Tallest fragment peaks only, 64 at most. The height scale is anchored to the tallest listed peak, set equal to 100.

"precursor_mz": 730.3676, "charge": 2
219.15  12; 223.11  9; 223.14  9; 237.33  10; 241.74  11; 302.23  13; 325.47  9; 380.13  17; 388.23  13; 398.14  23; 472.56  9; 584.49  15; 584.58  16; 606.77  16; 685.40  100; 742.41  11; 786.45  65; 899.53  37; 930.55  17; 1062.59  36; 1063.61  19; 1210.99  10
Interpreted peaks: 388.23 (y4), 685.40 (y6), 786.45 (y7), 899.53 (y8), 1062.59 (y9), 398.14 (b3), 380.13 (b3-H2O), 223.11 (a2)
Interpretation: YSM(+15.99)YLTPK(+72.02)GGVR
Confidence in the match: 0.40
Neutral mass: 1458.721 Da

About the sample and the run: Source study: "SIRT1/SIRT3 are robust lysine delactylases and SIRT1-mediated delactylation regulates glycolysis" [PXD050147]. Species of origin: Homo sapiens. Experimental condition: strain: HepG2; material: cells; health: hepatoblastoma; genotype: SIRT1 knockout; extract: lysine lactylation peptide enrichment (pan anti-Kla). Digested with trypsin. Fragmentation was carried out by HCD, with Q Exactive HF as the instrument.